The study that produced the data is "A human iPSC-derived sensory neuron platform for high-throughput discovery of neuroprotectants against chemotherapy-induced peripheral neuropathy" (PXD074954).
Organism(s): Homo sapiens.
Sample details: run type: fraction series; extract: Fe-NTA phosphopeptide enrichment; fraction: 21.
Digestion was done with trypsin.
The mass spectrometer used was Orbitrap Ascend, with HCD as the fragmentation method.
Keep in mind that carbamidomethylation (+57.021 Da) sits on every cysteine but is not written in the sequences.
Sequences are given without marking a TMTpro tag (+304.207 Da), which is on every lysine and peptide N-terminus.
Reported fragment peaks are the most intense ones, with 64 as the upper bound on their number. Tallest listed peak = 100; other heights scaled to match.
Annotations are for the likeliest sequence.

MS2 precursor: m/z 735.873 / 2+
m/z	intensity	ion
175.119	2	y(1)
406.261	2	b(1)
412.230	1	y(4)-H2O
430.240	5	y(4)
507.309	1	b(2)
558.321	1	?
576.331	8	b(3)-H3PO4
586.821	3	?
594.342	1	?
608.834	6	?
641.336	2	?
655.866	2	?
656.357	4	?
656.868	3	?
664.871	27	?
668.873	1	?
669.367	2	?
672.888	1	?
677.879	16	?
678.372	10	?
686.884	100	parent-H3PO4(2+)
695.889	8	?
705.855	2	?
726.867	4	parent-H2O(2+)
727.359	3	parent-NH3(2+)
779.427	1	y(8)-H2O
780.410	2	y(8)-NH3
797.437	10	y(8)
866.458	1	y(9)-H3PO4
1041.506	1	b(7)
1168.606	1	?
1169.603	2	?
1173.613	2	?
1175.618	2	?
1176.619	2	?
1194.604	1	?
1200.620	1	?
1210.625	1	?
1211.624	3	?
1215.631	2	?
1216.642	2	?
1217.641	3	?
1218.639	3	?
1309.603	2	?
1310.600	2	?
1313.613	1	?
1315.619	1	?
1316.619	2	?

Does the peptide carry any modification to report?
Yes, it is modified: phosphorylation on S3.

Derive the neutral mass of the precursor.
1469.731 Da, from (m/z − 1.00728) × 2.

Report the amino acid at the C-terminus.
Arginine, written R.

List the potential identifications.
TTS(+79.97)PGGRPSAR (prob. 0.99)

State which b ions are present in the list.
b1, b2 and b7.